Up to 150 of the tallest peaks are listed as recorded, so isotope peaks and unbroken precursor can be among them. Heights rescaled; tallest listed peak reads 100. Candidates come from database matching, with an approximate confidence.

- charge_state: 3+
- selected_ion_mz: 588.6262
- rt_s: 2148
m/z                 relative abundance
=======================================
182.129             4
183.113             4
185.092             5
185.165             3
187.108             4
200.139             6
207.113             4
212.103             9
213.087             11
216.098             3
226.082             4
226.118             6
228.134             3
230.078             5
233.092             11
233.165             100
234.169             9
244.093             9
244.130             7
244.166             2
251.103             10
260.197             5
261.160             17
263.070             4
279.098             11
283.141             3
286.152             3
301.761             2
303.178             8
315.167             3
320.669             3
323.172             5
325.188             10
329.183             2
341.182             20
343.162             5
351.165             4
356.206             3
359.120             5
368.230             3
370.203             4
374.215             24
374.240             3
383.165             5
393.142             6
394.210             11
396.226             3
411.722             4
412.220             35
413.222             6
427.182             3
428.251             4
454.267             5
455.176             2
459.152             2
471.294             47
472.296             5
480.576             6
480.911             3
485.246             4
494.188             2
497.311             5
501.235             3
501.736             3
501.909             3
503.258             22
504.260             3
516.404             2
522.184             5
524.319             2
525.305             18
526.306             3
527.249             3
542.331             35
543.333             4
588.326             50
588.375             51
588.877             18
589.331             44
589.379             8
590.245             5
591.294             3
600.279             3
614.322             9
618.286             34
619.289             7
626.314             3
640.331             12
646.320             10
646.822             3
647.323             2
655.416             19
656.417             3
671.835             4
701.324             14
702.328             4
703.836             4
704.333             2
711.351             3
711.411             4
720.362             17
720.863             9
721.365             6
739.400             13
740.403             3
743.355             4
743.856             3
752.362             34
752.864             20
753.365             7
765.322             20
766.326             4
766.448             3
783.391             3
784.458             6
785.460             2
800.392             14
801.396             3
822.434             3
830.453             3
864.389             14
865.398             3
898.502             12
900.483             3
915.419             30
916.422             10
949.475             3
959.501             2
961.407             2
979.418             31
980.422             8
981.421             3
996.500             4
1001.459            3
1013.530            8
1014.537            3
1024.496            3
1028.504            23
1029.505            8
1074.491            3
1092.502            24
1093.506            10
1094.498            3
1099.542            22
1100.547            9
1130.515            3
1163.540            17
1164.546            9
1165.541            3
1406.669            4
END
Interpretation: FLPDKAIDVM(ox)DEAGAR
Confidence in the match: confident, 99%
Molecular formula: C76H122N20O26S | Monoisotopic mass: 1762.8560 Da | Error: +0.4 ppm | Cleavages seen: 12 of 15 | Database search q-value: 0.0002 | Source protein: ATP-dependent Clp protease, ATP-binding subunit ClpC (clpC, Q8KFX9) | Protein's organism: Chlorobaculum tepidum | Observed mass: 1762.857 Da | Residues whose order the peaks leave open: F1-L2, G14-R16
Matched peaks: a2 at 233.165, a2 13C at 234.169, b2 at 261.160, y3-NH3 at 286.152, y3 at 303.178, internal DKA at 315.167, internal PDK at 341.182, y7-CH4SO^2 at 351.165, y4-H2O at 356.206, y4 at 374.215, y7^2 at 383.165, internal PDKA at 412.220, internal PDKA 13C at 413.222, internal DKAI at 428.251, internal LPDK at 454.267, y5-H2O at 485.246, y14^3 at 501.909, y5 at 503.258, y5 13C at 504.260, internal PDKAI at 525.305, internal PDKAI 13C at 526.306, y6-H2O at 600.279, y12-CH4SO^2 at 614.322, y6 at 618.286, y6 13C at 619.289, internal PDKAID at 640.331, y12^2 at 646.320, y12^2 13C at 646.822, y12^2 13C2 at 647.323, y13-CH4SO^2 at 671.835, y7-CH4SO at 701.324, y7-CH4SO 13C at 702.328, y13^2 at 703.836, y13^2 13C at 704.333, y14-CH4SO^2 at 720.362, y14-CH4SO^2 13C at 720.863, y14-CH4SO^2 13C2 at 721.365, y14-H2O^2 at 743.355, y14-H2O^2 13C at 743.856, y14^2 at 752.362, y14^2 13C at 752.864, y14^2 13C2 at 753.365, y7 at 765.322, y7 13C at 766.326, y15-NH3^2 at 800.392, y8 at 864.389, y8 13C at 865.398, b8 at 900.483, y9-CH4SO at 915.419, y9-CH4SO 13C at 916.422, y9-H2O at 961.407, y9 at 979.418, y9 13C at 980.422, y9 13C2 at 981.421, y10-CH4SO at 1028.504, y10-CH4SO 13C at 1029.505, y10-H2O at 1074.491, y10 at 1092.502, y10 13C at 1093.506, y11-CH4SO at 1099.542, y11-CH4SO 13C at 1100.547, y11 at 1163.540, y11 13C at 1164.546, y11 13C2 at 1165.541, y13 at 1406.669

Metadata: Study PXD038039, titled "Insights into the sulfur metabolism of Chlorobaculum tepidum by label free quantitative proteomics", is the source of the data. Sample: Chlorobaculum tepidum TLS. Conditions of this sample: material: extracellular sulfur globules; time: 20 hours post incubation. The peptides result from digestion with trypsin. Which fragmentation method? HCD.